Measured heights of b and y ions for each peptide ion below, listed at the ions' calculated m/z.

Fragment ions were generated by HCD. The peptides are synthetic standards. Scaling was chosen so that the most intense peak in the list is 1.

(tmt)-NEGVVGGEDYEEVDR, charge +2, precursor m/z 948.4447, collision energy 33
* (175.119, 1.00) (y(1)+)
* (290.146, 0.05) (y(2)+)
* (344.213, 0.35) (b(1)+)
* (389.214, 0.22) (y(3)+)
* (473.256, 0.38) (b(2)+)
* (518.257, 0.29) (y(4)+)
* (530.277, 0.41) (b(3)+)
* (629.346, 0.73) (b(4)+)
* (647.299, 0.05) (y(5)+)
* (728.414, 0.52) (b(5)+)
* (785.435, 0.13) (b(6)+)
* (810.363, 0.88) (y(6)+)
* (842.457, 0.04) (b(7)+)
* (925.390, 0.23) (y(7)+)
* (971.500, 0.15) (b(8)+)
* (1086.526, 0.73) (b(9)+)
* (1111.454, 0.14) (y(9)+)
* (1168.475, 0.40) (y(10)+)
* (1249.590, 0.12) (b(10)+)
* (1267.544, 0.45) (y(11)+)
* (1366.612, 0.05) (y(12)+)
* (1378.632, 0.11) (b(11)+)
* (1423.634, 0.37) (y(13)+)
* (1507.675, 0.12) (b(12)+)
* (1552.676, 0.13) (y(14)+)
* (1721.770, 0.21) (b(14)+)

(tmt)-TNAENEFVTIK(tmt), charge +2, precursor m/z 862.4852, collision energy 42
* (331.218, 0.43) (b(1)+)
* (376.276, 1.00) (y(1)+)
* (445.261, 0.60) (b(2)+)
* (489.360, 0.30) (y(2)+)
* (516.298, 0.35) (b(3)+)
* (590.407, 0.40) (y(3)+)
* (645.341, 0.46) (b(4)+)
* (689.476, 0.13) (y(4)+)
* (759.383, 0.35) (b(5)+)
* (836.544, 0.09) (y(5)+)
* (888.426, 0.52) (b(6)+)
* (965.587, 0.04) (y(6)+)
* (1035.495, 0.26) (b(7)+)
* (1079.630, 0.03) (y(7)+)
* (1134.563, 0.09) (b(8)+)
* (1208.672, 0.02) (y(8)+)
* (1235.611, 0.04) (b(9)+)
* (1279.710, 0.01) (y(9)+)

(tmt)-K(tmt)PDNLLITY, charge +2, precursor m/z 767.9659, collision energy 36
* (182.081, 0.05) (y(1)+)
* (283.129, 0.11) (y(2)+)
* (457.279, 0.39) (b(4)++)
* (513.821, 0.96) (b(5)++)
* (570.363, 1.00) (b(6)++)
* (587.428, 0.17) (b(1)+)
* (626.905, 0.21) (b(7)++)
* (677.429, 0.03) (b(8)++)
* (799.508, 0.04) (b(3)+)
* (913.551, 0.06) (b(4)+)
* (1026.635, 0.07) (b(5)+)
* (1139.719, 0.08) (b(6)+)
* (1252.803, 0.01) (b(7)+)

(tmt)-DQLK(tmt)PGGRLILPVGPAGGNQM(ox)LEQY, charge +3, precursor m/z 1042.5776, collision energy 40
* (182.081, 0.78) (y(1)+)
* (310.140, 0.20) (y(2)+)
* (345.197, 1.00) (b(1)+)
* (439.182, 0.02) (y(3)+)
* (472.302, 0.48) (b(4)++)
* (473.256, 0.53) (b(2)+)
* (549.340, 0.04) (b(6)++)
* (577.850, 0.03) (b(7)++)
* (586.340, 0.33) (b(3)+)
* (655.901, 0.46) (b(8)++)
* (712.443, 0.28) (b(9)++)
* (768.985, 0.59) (b(10)++)
* (825.527, 0.67) (b(11)++)
* (874.053, 0.25) (b(12)++)
* (923.588, 0.34) (b(13)++)
* (943.598, 0.55) (b(4)+)
* (952.098, 0.50) (b(14)++)
* (1000.625, 0.05) (b(15)++)
* (1036.143, 0.10) (b(16)++)
* (1064.654, 0.10) (b(17)++)
* (1093.165, 0.10) (b(18)++)
* (1150.186, 0.20) (b(19)++)
* (1154.693, 0.04) (b(7)+)
* (1214.215, 0.08) (b(20)++)
* (1650.047, 0.04) (b(11)+)